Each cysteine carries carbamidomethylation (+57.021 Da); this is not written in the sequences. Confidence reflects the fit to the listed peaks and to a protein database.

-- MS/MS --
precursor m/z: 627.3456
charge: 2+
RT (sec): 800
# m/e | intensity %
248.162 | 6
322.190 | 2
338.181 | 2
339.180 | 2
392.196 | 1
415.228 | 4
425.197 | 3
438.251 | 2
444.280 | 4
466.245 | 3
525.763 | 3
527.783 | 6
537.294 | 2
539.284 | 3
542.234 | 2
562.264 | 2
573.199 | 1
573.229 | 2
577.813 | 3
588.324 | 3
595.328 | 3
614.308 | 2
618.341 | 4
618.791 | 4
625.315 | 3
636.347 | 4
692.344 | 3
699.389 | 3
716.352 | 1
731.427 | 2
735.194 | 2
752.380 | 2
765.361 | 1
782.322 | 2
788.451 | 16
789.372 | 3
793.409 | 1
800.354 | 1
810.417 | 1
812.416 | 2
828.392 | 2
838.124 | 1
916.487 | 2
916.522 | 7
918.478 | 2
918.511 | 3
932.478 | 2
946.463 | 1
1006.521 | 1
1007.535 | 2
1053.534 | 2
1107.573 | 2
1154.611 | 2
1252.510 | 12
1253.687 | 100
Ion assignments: 248.162 y2 +TK; 444.280 y4 +PV; 618.341 y6 +SS; 731.427 y7 +L; 788.451 y8 +G; 916.522 y9 +Q; 1154.611 y11 +TH; 577.813 y11²⁺; 338.181 b3 +VTH; 466.245 b4 +Q; 636.347 b6 +GL; 810.417 b8 +SS; 1006.521 b10 +PV; 1107.573 b11 +T; 1253.687 precursor
Candidates: {"VTHQGLSSPVTK": "99%"}
Monoisotopic mass: 1252.6776 Da
Precursor mass error: -0.7 ppm
Bond coverage: 8 of 11
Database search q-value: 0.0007
Observed mass: 1252.677 Da
Specificity: one end was not made by the enzyme
Residues whose order the peaks leave open: T2-H3, P9-V10

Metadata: Peptides were generated by digestion with trypsin. Recorded on Q Exactive.